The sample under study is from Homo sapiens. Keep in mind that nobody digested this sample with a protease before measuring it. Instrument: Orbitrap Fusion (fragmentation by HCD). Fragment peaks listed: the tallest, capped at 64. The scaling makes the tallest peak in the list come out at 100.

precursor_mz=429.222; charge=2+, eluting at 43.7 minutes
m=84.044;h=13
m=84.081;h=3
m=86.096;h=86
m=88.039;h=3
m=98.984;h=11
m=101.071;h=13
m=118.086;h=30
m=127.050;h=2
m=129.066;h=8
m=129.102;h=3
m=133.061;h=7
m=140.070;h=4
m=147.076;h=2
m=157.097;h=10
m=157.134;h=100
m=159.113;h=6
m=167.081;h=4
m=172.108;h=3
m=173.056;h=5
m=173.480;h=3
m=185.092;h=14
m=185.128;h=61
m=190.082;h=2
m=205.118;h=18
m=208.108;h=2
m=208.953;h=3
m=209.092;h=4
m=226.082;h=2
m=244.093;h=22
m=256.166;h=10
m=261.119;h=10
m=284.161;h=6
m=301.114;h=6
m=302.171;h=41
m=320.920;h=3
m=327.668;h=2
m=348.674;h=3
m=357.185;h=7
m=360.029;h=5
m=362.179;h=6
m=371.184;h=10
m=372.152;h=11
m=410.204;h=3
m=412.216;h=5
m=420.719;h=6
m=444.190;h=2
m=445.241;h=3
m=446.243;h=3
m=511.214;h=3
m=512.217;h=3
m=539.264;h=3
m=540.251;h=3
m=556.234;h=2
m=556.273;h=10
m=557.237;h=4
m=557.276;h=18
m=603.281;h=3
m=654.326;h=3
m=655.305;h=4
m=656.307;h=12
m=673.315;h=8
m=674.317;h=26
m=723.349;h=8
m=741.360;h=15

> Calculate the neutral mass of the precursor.
856.429 Da; that is (m/z − 1.00728) times 2.

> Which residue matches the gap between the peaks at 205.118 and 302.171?
The residue mass of proline (P) is 97.053, which matches the gap of 97.053.

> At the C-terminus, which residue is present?
Valine, symbol V.

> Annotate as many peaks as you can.
ion	m/z
y(1) +V	118.086
y(2) +S	205.118
y(3) +P	302.171
y(7)	673.315
b(2) +AL	185.128
b(3) +A	256.166
b(6) +GDQ	556.273
y(3)-H2O	284.161
y(4)-H2O	412.216
y(7)-H2O	655.305
b(5)-H2O	410.204
a(2)	157.134
int(AG)	129.066
int(PS-CO)	157.097
int(PS-H2O)	167.081
int(GD)	173.056
int(PS)	185.092
int(DQ)	244.093
int(GDQ)	301.114
int(AGDQ)	372.152
imm Q-NH3	84.044
imm L/I	86.096
imm D	88.039
imm Q	101.071

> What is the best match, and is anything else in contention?
ALAGDQPSV (0.99)

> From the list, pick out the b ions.
b2, b3 and b6.

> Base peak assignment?
The ion observed at m/z 157.134 is a(2). It represents the first 2 residues (AL), charge 1+, minus CO.